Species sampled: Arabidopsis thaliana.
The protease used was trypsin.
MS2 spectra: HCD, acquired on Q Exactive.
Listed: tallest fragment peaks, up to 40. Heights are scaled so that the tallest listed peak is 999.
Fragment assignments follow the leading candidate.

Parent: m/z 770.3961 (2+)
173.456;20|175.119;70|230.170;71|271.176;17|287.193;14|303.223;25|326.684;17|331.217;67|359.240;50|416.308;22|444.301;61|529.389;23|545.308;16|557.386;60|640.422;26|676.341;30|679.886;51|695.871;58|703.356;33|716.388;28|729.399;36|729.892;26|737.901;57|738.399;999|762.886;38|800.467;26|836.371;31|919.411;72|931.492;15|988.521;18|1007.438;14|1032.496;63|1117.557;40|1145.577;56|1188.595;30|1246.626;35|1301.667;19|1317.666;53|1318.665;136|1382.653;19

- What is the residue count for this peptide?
  Its length is 11 residues.

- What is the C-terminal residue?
  R, arginine.

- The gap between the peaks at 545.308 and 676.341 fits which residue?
  For a gap of 131.033, the match is methionine (M), with residue mass 131.040.

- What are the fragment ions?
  {"175.119": "y1", "230.170": "whole tag", "271.176": "y2-NH3", "303.223": "a1", "331.217": "b1", "359.240": "y3", "416.308": "a2", "444.301": "b2", "529.389": "a3", "545.308": "y5", "557.386": "b3", "640.422": "b4-CH4SO", "676.341": "y6", "738.399": "precursor-CH4SO++", "836.371": "y7", "919.411": "y8-CH4SO", "931.492": "b6-CH4SO", "988.521": "b7-CH4SO", "1032.496": "y9-CH4SO", "1117.557": "b8-CH4SO", "1145.577": "y10-CH4SO", "1188.595": "b9-CH4SO"}

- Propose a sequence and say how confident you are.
  (+229.16)-TLLM(+15.99)C(+57.02)MGEALR
Estimated confidence: 0.99